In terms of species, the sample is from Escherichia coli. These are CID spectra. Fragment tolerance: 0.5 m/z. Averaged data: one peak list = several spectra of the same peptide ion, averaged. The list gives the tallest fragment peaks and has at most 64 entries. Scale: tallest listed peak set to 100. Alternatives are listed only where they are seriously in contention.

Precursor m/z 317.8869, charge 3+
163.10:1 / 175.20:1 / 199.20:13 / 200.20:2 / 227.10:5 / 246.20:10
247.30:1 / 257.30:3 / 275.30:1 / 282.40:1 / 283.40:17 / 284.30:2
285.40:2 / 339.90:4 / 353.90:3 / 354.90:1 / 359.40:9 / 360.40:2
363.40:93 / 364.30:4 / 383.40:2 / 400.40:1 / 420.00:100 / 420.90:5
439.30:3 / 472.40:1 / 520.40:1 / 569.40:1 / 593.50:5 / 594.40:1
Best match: LIRPLLAR [99%]
Source protein: tRNA(Ile)-lysidine synthase (tilS, P52097)
Peak identities:
m/z 199.20: a2
m/z 227.10: b2
m/z 246.20: y2
m/z 353.90: b6 2+
m/z 359.40: y3
m/z 360.40: y3 13C
m/z 363.40: y6 2+
m/z 420.00: y7 2+
m/z 593.50: b5
m/z 594.40: b5 13C